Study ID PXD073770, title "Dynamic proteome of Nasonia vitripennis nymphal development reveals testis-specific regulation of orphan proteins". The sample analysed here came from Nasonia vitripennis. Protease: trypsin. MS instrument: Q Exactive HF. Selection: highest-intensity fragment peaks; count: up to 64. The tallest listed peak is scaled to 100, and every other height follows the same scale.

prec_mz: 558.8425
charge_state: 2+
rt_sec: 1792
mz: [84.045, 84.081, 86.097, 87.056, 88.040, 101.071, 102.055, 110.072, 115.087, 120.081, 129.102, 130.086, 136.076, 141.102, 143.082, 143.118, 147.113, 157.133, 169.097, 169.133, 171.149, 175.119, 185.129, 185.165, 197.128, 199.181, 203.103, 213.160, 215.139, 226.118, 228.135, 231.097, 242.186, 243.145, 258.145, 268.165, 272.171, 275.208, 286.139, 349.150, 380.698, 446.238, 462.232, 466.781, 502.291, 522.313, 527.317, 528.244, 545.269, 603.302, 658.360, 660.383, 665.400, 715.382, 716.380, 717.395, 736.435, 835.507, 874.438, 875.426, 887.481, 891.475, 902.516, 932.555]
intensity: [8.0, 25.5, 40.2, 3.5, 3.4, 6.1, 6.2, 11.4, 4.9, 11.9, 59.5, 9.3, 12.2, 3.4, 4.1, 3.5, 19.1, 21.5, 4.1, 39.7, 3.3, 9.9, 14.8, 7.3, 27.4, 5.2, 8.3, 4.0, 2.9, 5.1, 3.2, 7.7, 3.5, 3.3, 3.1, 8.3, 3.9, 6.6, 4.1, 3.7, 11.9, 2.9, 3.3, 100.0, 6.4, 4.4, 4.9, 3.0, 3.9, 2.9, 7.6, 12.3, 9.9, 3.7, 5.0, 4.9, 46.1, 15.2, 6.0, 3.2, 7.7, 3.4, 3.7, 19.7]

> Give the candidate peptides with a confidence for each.
LAPVAYNIKK - 99%

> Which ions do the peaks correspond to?
y8²⁺ at 466.78, y1-H2O at 129.10, y6 at 736.44, Imm-L/I at 86.10, internal PV-CO at 169.13, internal PV at 197.13, Imm-K-NH3 at 84.08, a2 at 157.13, y8 at 932.56, y1 at 147.11, y7 at 835.51, b2 at 185.13, Imm-Y at 136.08, y5 at 665.40, y1-NH3 at 130.09, internal APV at 268.17, internal PVAYNI at 658.36, y2 at 275.21, internal AP at 169.10, internal PVAYN at 545.27, internal AYN at 349.15, Imm-N at 87.06, internal IK at 242.19, internal AP-CO at 141.10, internal AYNI at 462.23, internal NI at 228.14